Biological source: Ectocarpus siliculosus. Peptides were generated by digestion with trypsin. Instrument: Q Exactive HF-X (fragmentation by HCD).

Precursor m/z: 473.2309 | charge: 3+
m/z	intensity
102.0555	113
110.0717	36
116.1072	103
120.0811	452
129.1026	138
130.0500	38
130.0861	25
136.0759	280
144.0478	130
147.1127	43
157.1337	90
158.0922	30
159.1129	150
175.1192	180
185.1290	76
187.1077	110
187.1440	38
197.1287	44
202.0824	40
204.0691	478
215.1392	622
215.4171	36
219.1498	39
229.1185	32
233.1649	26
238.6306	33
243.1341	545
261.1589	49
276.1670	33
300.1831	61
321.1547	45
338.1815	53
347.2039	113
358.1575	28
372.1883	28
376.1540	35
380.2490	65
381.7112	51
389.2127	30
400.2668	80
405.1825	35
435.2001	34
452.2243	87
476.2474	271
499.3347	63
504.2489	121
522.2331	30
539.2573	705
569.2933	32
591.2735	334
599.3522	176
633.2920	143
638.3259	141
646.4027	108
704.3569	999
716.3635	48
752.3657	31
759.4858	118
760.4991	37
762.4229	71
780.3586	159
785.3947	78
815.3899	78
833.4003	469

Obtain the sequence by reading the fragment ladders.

Taking the precursor at m/z 473.2309 with its charge of 3+, we get a neutral mass of 1416.671 Da.

y series, C-terminal residue first, counted from water plus a proton (19.018):
y1 175.1192: +156.1014 = R
y2 338.1815: +163.0623 = Y
y3 452.2243: +114.0428 = N
y4 539.2573: +87.0330 = S
y5 638.3259: +99.0686 = V
y6 785.3947: +147.0688 = F
Delta mass, final y ion to intact peptide (MH+): 632.28 = a stretch that the mass alone does not identify

b ladder from the N-terminus, baseline proton = 1.007:
b? 405.1825: +404.1752 = a stretch that the mass alone does not identify
b? 504.2489: +99.0664 = V
b? 633.2920: +129.0431 = E
b? 780.3586: +147.0666 = F

Sequence with mass gaps: [gap 404.1752]VEFVSNYR.

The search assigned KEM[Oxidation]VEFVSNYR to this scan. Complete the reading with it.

KEM[Oxidation] weighs 404.173, for the gap of 404.1752.
Whole peptide: calculated 1416.671 Da, measured 1416.671.

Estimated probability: 99%
Peak identities:
175.1192	y1 +R
338.1815	y2 +Y
452.2243	y3 +N
539.2573	y4 +S
638.3259	y5 +V
785.3947	y6 +F
405.1825	b3 +KEM[Oxidation]
504.2489	b4 +V
633.2920	b5 +E
780.3586	b6 +F
158.0922	y1-NH3
321.1547	y2-NH3
435.2001	y3-NH3
522.2331	y4-NH3
569.2933	b5-CH4SO
716.3635	b6-CH4SO
752.3657	a6
376.1540	internal-EM[Oxidation]V
102.0555	imm E
120.0811	imm F
136.0759	imm Y